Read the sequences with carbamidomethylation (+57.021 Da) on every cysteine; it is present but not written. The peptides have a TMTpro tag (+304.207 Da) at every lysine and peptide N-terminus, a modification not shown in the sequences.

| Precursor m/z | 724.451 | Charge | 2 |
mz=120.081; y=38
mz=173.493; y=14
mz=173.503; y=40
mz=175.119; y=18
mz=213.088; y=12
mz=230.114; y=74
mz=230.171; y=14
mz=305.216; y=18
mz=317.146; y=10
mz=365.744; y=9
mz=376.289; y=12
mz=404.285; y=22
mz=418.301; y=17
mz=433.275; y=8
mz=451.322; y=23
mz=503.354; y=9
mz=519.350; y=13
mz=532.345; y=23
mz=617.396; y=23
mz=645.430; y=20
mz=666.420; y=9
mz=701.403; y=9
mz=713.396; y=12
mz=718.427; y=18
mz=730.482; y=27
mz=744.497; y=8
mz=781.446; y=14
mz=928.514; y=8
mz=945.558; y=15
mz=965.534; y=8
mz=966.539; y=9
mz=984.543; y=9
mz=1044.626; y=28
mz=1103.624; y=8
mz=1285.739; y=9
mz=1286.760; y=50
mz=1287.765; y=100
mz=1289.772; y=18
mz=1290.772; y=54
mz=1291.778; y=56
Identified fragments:
175.119	y1
718.427	y6
945.558	y8
1044.626	y9
404.285	b1
503.354	b2
617.396	b3
730.482	b4
701.403	y6-17
376.289	a1
120.081	F immonium
305.216	intact tag
Possible peptides:
  VVNIPSFIVR | near certain
Bonds covered: 5 of 9
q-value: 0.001
From protein: Small ribosomal subunit protein uS4 (Rps9, Q6ZWN5)
Position in protein: 141-150
Residues whose order the peaks leave open: P5-V9

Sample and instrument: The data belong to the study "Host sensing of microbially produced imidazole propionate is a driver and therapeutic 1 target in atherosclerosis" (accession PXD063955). Sample: Mus musculus. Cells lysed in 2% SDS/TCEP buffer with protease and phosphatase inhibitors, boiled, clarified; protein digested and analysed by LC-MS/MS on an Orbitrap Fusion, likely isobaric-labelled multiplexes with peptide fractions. Cleaved with trypsin. Fragmentation by HCD; spectra measured on Orbitrap Fusion.